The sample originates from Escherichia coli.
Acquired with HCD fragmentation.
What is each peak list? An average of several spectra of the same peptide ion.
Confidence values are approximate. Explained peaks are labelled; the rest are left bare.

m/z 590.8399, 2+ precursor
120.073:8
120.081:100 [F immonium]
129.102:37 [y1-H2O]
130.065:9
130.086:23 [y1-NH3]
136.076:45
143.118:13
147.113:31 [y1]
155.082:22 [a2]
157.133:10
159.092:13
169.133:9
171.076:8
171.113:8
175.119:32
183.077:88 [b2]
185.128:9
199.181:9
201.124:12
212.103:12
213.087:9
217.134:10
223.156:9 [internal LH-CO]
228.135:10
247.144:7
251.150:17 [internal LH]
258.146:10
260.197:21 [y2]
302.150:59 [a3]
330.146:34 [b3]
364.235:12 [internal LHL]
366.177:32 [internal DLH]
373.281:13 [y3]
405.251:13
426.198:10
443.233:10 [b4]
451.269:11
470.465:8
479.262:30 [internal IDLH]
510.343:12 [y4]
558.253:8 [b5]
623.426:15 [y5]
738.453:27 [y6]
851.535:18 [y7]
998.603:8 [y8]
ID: (+27.99)-GPFIDLHLLK
Estimated confidence: 99%
Competing matches: -
PTMs: formylation on the N-terminus
Formula: C57H89N13O14
Theoretical neutral mass: 1179.6652 Da
Bond coverage: 8 of 9
From protein: Small ribosomal subunit protein uS19 (rpsS, P0A7U3)
Protein positions: 8-17
Species: Escherichia coli